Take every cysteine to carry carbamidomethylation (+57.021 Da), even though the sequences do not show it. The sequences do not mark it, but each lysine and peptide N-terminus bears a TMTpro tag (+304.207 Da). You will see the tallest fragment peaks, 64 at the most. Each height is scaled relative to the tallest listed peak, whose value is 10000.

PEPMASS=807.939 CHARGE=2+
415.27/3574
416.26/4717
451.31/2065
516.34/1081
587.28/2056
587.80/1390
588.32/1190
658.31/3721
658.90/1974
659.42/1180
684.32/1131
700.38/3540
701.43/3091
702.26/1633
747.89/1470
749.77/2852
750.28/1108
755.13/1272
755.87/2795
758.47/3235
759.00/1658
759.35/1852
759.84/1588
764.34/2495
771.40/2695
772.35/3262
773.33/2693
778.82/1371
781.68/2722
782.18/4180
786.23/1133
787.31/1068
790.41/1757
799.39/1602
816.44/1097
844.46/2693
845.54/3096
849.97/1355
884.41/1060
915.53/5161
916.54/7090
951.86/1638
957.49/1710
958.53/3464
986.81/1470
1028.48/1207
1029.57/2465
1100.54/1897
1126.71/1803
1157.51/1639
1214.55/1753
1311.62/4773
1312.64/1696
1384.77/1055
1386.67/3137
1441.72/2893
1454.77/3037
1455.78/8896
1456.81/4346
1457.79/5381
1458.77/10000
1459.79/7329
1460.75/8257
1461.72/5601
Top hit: PGGAAWAPLWER
Estimated probability: 0.90
Alternatives: none close
Modified residues: only the fixed ones | Source protein: Cys-tRNA(Pro) deacylase YbaK (KY5_7030, A0A291QKF2) | Location: 6-17
Interpreted peaks: b3 at 516.34 | b4 at 587.28 | b5 at 658.31 | y5 at 700.38 | y6 at 771.40 | b6 at 844.46 | b7 at 915.53 | y7 at 957.49 | y8 at 1028.48 | b10 at 1311.62 | b10 13C at 1312.64

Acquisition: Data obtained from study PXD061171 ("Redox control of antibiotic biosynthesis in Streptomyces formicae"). Derived from Streptomyces formicae. The sample: material: whole-cell biomass; medium: SFM agar; time: 5 days growth. Protease: trypsin. Instrument used: Orbitrap Eclipse. Fragmentation used: CID. Fragment tolerance: 0.5 m/z.